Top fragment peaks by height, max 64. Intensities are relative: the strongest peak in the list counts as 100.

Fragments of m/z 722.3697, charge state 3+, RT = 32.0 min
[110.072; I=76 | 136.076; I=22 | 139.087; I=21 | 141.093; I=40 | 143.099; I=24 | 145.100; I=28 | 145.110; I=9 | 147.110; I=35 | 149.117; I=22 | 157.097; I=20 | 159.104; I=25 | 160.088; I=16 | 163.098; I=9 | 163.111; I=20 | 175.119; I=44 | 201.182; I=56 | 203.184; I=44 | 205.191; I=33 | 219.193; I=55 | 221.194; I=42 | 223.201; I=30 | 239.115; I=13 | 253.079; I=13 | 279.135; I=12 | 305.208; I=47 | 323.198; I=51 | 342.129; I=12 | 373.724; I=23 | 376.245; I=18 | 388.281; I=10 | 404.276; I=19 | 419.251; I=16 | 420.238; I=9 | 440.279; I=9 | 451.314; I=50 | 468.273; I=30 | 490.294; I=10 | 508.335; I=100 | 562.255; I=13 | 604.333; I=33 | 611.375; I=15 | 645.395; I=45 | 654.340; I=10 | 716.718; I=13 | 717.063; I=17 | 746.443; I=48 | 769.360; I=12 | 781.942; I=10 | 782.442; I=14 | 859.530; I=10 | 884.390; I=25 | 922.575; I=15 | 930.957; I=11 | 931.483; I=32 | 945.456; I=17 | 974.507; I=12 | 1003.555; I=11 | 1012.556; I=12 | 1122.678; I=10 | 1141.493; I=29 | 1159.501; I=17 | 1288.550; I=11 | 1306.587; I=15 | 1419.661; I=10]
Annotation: {"451.314": "y1", "508.335": "y2", "645.395": "y3", "323.198": "y3(2+)", "746.443": "y4", "373.724": "y4(2+)", "859.530": "y5", "468.273": "b1", "654.340": "b3", "769.360": "b4", "884.390": "b5", "1159.501": "b8", "1306.587": "b9", "1419.661": "b10", "1141.493": "b8-H2O", "1288.550": "b9-H2O", "440.279": "a1", "110.072": "imm. H", "136.076": "imm. Y"}
Sequences that fit:
- [iTRAQ8plex]-YGEDDSTSFITHGK[iTRAQ8plex] | 0.99
Mods: an iTRAQ 8-plex tag on the N-terminus and an iTRAQ 8-plex tag on K14; Calculated mass: 2164.0898 Da; Mass error: -1.2 ppm; Share of listed intensity explained: 37%; Bond coverage: 10 of 13; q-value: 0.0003; Protein: Protein containing Polysaccharide lyase family 8, central (C7M84_023749, A0A3R7QLT7); Location: 65-78; Taxon: Penaeus vannamei; Observed mass: 2164.087 Da; Order not fixed by the main ion series: G2-E3, S6-S8

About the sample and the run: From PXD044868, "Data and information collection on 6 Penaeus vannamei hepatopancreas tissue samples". Species: Penaeus vannamei. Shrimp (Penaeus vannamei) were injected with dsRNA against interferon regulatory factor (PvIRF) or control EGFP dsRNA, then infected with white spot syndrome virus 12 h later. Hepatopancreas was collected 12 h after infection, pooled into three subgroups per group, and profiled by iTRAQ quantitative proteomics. Experimental condition: material: hepatopancreas; treatment: white spot syndrome virus infection; time: 12 h post infection. Peptides were produced with trypsin as the protease. The instrument used was Q Exactive HF.